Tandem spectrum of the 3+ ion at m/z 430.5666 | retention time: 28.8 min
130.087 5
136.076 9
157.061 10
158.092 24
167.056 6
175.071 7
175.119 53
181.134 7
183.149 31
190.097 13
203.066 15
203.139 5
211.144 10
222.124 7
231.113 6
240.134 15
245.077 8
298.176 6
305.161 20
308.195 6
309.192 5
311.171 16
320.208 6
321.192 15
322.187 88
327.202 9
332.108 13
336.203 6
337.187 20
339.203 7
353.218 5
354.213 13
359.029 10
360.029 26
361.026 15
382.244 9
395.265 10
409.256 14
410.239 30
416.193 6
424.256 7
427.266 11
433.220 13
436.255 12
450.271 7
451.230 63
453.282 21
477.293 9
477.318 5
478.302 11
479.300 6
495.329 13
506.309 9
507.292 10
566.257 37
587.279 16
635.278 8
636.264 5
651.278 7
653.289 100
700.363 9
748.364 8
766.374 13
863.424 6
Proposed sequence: QKVAPLSDEFR
Probability correct: 0.99
Modified residues: none
Molecular formula: C57H92N16O18
Monoisotopic mass: 1288.6776 Da
Error: +0.3 ppm
Share of listed intensity explained: 63%
Backbone bonds with an ion: 7 of 10
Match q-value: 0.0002
Protein: Apolipoprotein A-I (APOA1, A0A3Q2KK07)
Protein's organism: Equus caballus
Neutral mass: 1288.678 Da
Stretches of unproven order: Q1-A4
Fragment assignments: y(1) at 175.119 | y(2) at 322.187 | y(3) at 451.230 | y(4) at 566.257 | y(5) at 653.289 | y(6) at 766.374 | y(7) at 863.424 | b(4) at 427.266 | y(1)-NH3 at 158.092 | y(2)-NH3 at 305.161 | y(3)-H2O at 433.220 | y(5)-H2O at 635.278 | y(5)-NH3 at 636.264 | y(6)-H2O at 748.364 | b(2)-NH3 at 240.134 | b(3)-NH3 at 339.203 | b(4)-H2O at 409.256 | b(4)-NH3 at 410.239 | b(5)-H2O at 506.309 | b(5)-NH3 at 507.292 | SD-CO internal at 175.071 | PL-CO internal at 183.149 | SD internal at 203.066 | PL internal at 211.144 | DE internal at 245.077 | PLS internal at 298.176 | SDE internal at 332.108

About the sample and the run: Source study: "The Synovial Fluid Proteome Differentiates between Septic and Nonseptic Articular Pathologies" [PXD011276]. Origin (species): Equus caballus. Conditions of this sample: material: synovial fluid; health: healthy; collection: post mortem, abattoir; extract: ProteoMiner low-abundance protein enrichment, on-bead tryptic digest. Proteolysis: trypsin. Spectra from Q Exactive.